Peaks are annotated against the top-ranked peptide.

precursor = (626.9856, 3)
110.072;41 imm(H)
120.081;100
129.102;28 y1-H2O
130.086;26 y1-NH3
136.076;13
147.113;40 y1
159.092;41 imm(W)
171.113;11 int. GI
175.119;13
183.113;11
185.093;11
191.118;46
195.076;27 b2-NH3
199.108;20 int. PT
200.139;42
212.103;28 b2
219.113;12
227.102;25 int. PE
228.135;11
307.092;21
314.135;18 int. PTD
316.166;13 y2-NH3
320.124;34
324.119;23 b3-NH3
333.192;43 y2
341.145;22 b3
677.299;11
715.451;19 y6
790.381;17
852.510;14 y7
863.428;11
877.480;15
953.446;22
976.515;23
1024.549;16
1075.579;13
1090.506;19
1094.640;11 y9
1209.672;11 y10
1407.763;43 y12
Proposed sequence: NPEMPTDIEHGILVWK - 0.99
Formula: C85H131N21O25S; Intensity explained: 52%; Backbone bonds with an ion: 9 of 15; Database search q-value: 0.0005; Observed mass: 1877.935 Da; Stretches of unproven order: N1-P2, P5-T6, I8-E9, G11-V14

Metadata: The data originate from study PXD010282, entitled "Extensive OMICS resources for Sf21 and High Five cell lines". The study covers Spodoptera frugiperda and Trichoplusia ni. The sample: strain: Sf21; material: cells; extract: tryptic peptides, high pH reversed-phase prefractionated; method: MaxQuant Andromeda peak list, HCD FTMS. Protease: trypsin. Peaks come from MaxQuant's processed lists, in which most multiply charged fragments are given as 1+.